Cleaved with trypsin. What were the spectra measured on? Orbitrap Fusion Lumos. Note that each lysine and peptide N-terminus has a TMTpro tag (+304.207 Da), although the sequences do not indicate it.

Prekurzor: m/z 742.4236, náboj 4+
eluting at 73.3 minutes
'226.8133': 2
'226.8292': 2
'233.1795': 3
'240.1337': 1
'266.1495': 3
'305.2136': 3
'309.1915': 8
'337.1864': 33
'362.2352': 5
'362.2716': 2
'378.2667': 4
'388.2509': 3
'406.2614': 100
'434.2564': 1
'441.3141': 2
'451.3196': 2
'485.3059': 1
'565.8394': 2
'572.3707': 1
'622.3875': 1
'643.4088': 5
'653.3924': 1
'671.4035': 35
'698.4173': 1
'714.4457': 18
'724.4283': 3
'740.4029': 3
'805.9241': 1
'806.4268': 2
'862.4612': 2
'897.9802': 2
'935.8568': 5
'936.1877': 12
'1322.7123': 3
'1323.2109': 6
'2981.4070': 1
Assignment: ETYKYADMLAMSAKK
Estimated probability: 99%
PTMs: only the fixed ones; Chemical formula: C109[13C]28H224N22[15N]8O36S2; Precursor error: -3.7 ppm; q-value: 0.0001; Precursor neutral mass: 2965.665 Da
Fragment assignments:
- a1, 406.26
- whole tag, 305.21
- b7^2, 740.40
- y1, 451.32
- b10^2, 897.98
- b8^2 iso1, 806.43
- b4^2, 565.84
- b9^2, 862.46
- b8^2, 805.92
- y6^2, 622.39
- b1, 434.26